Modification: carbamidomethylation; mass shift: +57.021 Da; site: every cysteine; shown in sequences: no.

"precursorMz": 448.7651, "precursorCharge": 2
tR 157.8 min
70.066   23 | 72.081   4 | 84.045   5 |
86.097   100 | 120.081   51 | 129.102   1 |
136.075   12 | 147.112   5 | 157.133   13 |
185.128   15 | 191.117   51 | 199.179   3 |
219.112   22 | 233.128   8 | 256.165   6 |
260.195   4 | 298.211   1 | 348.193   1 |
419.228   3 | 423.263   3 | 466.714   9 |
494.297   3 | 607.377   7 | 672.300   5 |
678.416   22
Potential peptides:
1. AFALAYLK | 99%
Mods: none
Chemical formula: C45H69N9O10
Calculated monoisotopic mass: 895.5167 Da
Precursor mass error: -1.2 ppm
Intensity explained: 84%
Cleavages seen: 6 of 7
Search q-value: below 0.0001
Organism: Pseudomonas putida
Neutral mass: 895.516 Da
Residues the ladder does not order: A1-F2
Labelled peaks:
70.066   23 unknown | 72.081   4 unknown | 84.045   5 unknown |
86.097   100 imm. L/I | 120.081   51 imm. F | 129.102   1 y1-H2O |
136.075   12 imm. Y | 147.112   5 y1 | 157.133   13 internal-AL-CO |
185.128   15 internal-AL | 191.117   51 a2 | 199.179   3 unknown |
219.112   22 b2 | 233.128   8 unknown | 256.165   6 internal-ALA |
260.195   4 y2 | 298.211   1 unknown | 348.193   1 internal-LAY |
419.228   3 internal-ALAY | 423.263   3 y3 | 466.714   9 unknown |
494.297   3 y4 | 607.377   7 y5 | 672.300   5 unknown |
678.416   22 y6

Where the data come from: Taxon: Pseudomonas putida KT2440. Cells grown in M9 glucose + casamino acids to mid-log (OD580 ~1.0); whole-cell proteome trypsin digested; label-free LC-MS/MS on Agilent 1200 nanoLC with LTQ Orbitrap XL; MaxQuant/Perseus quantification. Conditions of this sample: strain: PaW85 (KT2440 isogenic); material: whole cells; genotype: truA deletion; medium: M9 glucose + casamino acids; time: mid-log phase. Digested with trypsin. The mass spectrometer was LTQ Orbitrap XL.